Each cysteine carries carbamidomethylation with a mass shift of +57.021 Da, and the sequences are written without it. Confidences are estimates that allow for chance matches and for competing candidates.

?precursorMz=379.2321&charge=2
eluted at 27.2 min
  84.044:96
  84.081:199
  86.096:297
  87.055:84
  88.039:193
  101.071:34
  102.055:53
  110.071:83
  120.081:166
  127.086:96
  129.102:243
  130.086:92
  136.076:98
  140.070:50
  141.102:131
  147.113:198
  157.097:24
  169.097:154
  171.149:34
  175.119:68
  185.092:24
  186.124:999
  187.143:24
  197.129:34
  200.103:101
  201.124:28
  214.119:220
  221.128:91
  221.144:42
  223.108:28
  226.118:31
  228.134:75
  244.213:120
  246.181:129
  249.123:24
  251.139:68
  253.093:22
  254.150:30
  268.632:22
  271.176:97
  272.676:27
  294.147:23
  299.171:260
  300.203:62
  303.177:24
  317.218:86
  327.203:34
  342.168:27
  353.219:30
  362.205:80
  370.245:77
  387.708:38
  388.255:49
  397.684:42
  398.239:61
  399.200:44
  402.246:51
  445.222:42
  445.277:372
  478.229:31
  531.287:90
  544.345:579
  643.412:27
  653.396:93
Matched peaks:
186.124 a2
544.345 y6
445.277 y5
299.171 int VGAA
129.102 y1-18
214.119 b2
84.081 immonium K-17
147.113 y1
246.181 y2
200.103 int GAA
130.086 y1-17
317.218 y3
87.055 a1
370.245 y4-18
228.134 int VGA
388.255 y4
327.203 int VVGA
643.412 y7
272.676 y6^2
157.097 int VG
Possible identities: {"NVVGAAVK": 0.99}
Mods: none | Calculated monoisotopic mass: 756.4494 Da | Mass error: +0.3 ppm | Backbone bonds with an ion: 7 of 7 | Neutral mass: 756.450 Da | Order not shown by the fragments: none

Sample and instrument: Biological source: Entamoeba histolytica HM-1:IMSS. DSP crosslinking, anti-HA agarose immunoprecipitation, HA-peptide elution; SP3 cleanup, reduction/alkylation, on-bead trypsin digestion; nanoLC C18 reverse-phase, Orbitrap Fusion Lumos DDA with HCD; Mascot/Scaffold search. Conditions of this sample: strain: HM-1:IMSS; material: trophozoites; genotype: empty vector (pEhEx-HA mock); treatment: DSP crosslinking; medium: BIS medium; extract: anti-HA co-immunoprecipitation eluate. Proteins were proteolysed with trypsin. Mass spectrometer: Orbitrap Fusion Lumos.